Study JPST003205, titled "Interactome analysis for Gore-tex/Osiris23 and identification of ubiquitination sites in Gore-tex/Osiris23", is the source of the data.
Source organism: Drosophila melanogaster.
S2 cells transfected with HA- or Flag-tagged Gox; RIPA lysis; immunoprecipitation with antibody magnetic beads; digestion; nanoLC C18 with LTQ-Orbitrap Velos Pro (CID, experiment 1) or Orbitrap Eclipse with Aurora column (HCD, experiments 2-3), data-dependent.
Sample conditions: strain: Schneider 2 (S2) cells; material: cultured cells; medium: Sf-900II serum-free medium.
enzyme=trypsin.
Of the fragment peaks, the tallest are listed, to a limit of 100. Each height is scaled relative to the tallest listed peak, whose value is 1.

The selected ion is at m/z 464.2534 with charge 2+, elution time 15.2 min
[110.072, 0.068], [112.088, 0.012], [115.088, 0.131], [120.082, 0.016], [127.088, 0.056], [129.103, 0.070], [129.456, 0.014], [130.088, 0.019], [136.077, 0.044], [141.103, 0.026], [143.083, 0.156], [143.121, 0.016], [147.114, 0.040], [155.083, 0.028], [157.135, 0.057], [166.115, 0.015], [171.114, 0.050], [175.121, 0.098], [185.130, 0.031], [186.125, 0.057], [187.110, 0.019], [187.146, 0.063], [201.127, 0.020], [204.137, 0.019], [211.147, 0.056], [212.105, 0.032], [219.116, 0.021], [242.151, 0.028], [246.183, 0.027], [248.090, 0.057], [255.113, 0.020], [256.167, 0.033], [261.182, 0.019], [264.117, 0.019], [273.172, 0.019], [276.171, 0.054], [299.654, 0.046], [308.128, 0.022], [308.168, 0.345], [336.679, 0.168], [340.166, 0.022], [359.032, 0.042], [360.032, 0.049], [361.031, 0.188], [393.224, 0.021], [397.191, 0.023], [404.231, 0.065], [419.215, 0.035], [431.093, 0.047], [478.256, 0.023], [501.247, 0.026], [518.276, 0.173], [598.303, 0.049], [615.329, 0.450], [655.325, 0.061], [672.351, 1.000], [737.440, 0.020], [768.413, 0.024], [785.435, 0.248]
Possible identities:
1) AALGPNQTR	high
PTMs: none; Theoretical neutral mass: 926.4934 Da; Precursor error: -1.2 ppm; Bonds covered: 7 of 8; Precursor neutral mass: 926.492 Da; Stretches of unproven order: none
Fragment annotation: 175.121 y1 +R, 276.171 y2 +T, 404.231 y3 +Q, 518.276 y4 +N, 615.329 y5 +P, 308.168 y5^2, 672.351 y6 +G, 336.679 y6^2, 785.435 y7 +L, 393.224 y7^2, 143.083 b2 +AA, 256.167 b3 +L, 501.247 y4-NH3, 598.303 y5-NH3, 299.654 y5-NH3^2, 655.325 y6-NH3, 768.413 y7-NH3, 115.088 a2, 127.088 internal-GP-CO, 143.121 internal-LG-CO, 155.083 internal-GP, 157.135 internal-AL-CO, 171.114 internal-LG, 185.130 internal-AL, 212.105 internal-PN, 242.151 internal-ALG, 340.166 internal-PNQ, 397.191 internal-GPNQ, 112.088 R-NH3 immonium